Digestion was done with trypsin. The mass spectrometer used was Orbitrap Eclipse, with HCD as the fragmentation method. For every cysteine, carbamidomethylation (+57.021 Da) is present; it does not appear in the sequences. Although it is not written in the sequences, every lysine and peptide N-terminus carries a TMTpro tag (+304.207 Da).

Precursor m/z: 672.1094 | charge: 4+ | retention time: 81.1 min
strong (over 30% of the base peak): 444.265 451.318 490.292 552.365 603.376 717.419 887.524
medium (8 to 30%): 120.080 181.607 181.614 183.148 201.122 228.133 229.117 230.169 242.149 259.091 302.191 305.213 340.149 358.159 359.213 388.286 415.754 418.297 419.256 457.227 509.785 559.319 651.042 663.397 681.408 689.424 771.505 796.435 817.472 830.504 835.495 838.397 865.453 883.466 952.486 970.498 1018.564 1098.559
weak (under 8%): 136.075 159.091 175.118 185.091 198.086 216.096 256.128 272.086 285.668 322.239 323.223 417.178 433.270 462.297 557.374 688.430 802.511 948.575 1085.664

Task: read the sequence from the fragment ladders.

The neutral mass calculated from the precursor m/z 672.1094 and charge 4+ is 2684.408 Da.

From a start of water plus a proton (19.018), the y ions read from the C-terminal end:
y1 451.318: +432.300 = K(+304.21)
y2 552.365: +101.047 = T
y3 681.408: +129.043 = E
y4 796.435: +115.027 = D
y5 883.466: +87.031 = S
y6 970.498: +87.032 = S
y7 1098.559: +128.061 = Q
Intact peptide (MH+) less the final y ion: 1586.86 = an unread stretch

b series | from N-terminus | start H+ (1.007):
b1 419.256: +418.249 = N with the terminal +304.21
b2 490.292: +71.036 = A
b3 603.376: +113.084 = L/I
b4 717.419: +114.043 = N
b5 830.504: +113.085 = L/I
b6 887.524: +57.020 = G
b7 1018.564: +131.040 = M

From b 1018.564, y 1098.559 and the neutral mass: 569.30 = an unread stretch

These steps get as far as NALNLGM[569.30 Da]QSSDETK, leaving the gaps open. Any L could be I.

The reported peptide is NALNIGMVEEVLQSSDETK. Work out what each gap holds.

- VEEVL: calculated 569.306, observed 569.30
Whole peptide: calculated 2684.419 Da, measured 2684.408.

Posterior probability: 0.99
Labelled peaks:
451.32	y(1) +K
552.37	y(2) +T
681.41	y(3) +E
796.44	y(4) +D
883.47	y(5) +S
970.50	y(6) +S
1098.56	y(7) +Q
419.26	b(1) +N
490.29	b(2) +A
603.38	b(3) +L
717.42	b(4) +N
830.50	b(5) +I
887.52	b(6) +G
1018.56	b(7) +M
663.40	y(3)-H2O
865.45	y(5)-H2O
952.49	y(6)-H2O
462.30	a(2)
689.42	a(4)
802.51	a(5)
198.09	QS-H2O internal
201.12	VE-CO internal
216.10	QS internal
228.13	LN internal
229.12	VE internal
242.15	LQ internal
259.09	EE internal
340.15	VEE-H2O internal
358.16	VEE internal
417.18	GMVE internal
457.23	VEEV internal
305.21	cleaved tag